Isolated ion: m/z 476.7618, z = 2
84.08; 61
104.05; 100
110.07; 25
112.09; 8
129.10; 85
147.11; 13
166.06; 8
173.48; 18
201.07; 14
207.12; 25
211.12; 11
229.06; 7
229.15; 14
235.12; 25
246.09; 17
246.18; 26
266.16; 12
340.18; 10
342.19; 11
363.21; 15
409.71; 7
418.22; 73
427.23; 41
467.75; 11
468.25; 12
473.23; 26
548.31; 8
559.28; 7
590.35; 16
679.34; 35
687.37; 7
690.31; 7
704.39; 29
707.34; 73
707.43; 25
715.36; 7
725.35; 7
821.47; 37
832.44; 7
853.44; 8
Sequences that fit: {"MNARPHKV": "99%"}
PTMs: none; Share of listed intensity explained: 69%; Cleavages seen: 5 of 7; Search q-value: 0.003
Marked peaks: 84.08 is immonium K-NH3, 104.05 is immonium M, 110.07 is immonium H, 112.09 is immonium R-NH3, 207.12 is internal PH-CO, 229.06 is b2-NH3, 229.15 is y2-NH3, 235.12 is internal PH, 246.09 is b2, 246.18 is y2, 266.16 is internal HK, 342.19 is internal NAR, 363.21 is internal PHK, 409.71 is b7-NH3^2+, 418.22 is b7^2+, 467.75 is precursor-H2O^2+, 468.25 is precursor-NH3^2+, 473.23 is b4, 679.34 is a6, 690.31 is b6-NH3, 707.34 is b6, 707.43 is y6, 821.47 is y7

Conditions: The biological source of the sample is Homo sapiens. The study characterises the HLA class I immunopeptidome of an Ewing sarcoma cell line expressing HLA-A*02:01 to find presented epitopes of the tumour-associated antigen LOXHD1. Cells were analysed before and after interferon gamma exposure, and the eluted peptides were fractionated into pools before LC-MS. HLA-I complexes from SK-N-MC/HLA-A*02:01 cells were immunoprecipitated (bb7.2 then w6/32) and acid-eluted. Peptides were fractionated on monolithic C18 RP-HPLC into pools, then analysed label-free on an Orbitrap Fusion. Experimental condition: run type: fraction series; strain: SK-N-MC expressing HLA-A*02:01; material: cells; health: Ewing sarcoma; treatment: interferon gamma; dose: 100 IU/mL; time: 24 h; extract: HLA class I peptides (bb7.2 immunoprecipitation); fraction: 9. No protease digestion was performed before the peptides were measured. Fragmentation was carried out by HCD, with Orbitrap Fusion as the instrument.